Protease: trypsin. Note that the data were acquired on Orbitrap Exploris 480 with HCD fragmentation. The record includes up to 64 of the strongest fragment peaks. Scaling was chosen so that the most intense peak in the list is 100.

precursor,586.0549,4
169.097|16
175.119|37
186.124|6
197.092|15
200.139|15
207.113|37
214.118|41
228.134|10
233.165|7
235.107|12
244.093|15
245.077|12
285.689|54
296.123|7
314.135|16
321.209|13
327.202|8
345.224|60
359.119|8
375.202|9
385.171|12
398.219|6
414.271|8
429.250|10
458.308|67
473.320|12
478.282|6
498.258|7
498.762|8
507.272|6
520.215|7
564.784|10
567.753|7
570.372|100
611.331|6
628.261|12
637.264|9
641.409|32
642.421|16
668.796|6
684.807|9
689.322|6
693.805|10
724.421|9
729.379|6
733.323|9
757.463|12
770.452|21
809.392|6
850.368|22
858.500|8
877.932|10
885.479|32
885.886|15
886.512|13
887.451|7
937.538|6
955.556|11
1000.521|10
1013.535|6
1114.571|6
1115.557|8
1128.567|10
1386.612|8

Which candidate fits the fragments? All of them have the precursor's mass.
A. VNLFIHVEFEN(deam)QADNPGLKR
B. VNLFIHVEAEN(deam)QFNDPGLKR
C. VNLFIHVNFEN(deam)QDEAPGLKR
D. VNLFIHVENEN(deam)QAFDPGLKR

C

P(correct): 0.98
Peak assignments: 175.119 is y1, 473.320 is y4, 570.372 is y5, 285.689 is y5++, 641.409 is y6, 321.209 is y6++, 770.452 is y7, 885.479 is y8, 1013.535 is y9, 507.272 is y9++, 1128.567 is y10, 564.784 is y10++, 809.392 is y14++, 877.932 is y15++, 214.118 is b2, 327.202 is b3, 724.421 is b6, 200.139 is y3-NH3++, 498.762 is y9-NH3++, 197.092 is b2-NH3, 186.124 is a2, 169.097 is int(AP), 228.134 is int(NL), 244.093 is int(N(deam)Q), 245.077 is int(EN(deam)), 359.119 is int(N(deam)QD), 375.202 is int(NLF), 398.219 is int(FIH)